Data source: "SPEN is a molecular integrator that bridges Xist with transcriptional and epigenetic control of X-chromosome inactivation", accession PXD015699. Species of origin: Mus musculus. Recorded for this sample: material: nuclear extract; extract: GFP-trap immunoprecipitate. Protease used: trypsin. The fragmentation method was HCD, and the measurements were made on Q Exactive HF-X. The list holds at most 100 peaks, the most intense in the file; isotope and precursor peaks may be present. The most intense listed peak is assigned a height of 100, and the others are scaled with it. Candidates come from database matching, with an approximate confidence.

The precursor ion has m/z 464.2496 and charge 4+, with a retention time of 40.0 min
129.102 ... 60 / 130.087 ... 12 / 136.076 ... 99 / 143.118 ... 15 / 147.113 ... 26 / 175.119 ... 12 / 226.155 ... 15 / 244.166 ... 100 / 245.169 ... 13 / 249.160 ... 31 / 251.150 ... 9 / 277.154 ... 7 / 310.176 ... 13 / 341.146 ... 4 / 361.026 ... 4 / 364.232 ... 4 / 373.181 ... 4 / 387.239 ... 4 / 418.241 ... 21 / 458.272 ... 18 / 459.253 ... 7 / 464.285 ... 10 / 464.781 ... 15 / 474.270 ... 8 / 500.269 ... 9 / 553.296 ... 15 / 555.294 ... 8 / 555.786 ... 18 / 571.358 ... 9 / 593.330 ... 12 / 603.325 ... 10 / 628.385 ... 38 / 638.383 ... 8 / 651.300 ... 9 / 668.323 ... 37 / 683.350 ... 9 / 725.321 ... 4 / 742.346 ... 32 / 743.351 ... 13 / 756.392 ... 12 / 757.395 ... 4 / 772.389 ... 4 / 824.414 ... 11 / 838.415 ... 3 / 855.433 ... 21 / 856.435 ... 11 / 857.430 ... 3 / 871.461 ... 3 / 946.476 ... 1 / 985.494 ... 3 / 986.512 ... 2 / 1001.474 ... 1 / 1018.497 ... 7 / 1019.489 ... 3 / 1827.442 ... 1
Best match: KYISTYINVQERDPK
Est. probability: 0.99
Modified residues: none
Formula: C83H132N22O26
Theoretical neutral mass: 1852.9683 Da
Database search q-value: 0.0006
Taxon: Mus musculus
Precursor neutral mass: 1852.969 Da
Order taken from the database: K1-T5, I7-N8, Q10-D13
Matched peaks: y2 (244.166) | immonium Y (136.076) | y1-H2O (129.102) | y1 (147.113) | y2-H2O (226.155) | y2 isotope (245.169) | b6 (756.392) | b5 (593.330) | y1-NH3 (130.087) | b4-H2O (474.270) | y6 (772.389) | b6 isotope (757.395) | b3-H2O (387.239) | y7 (871.461)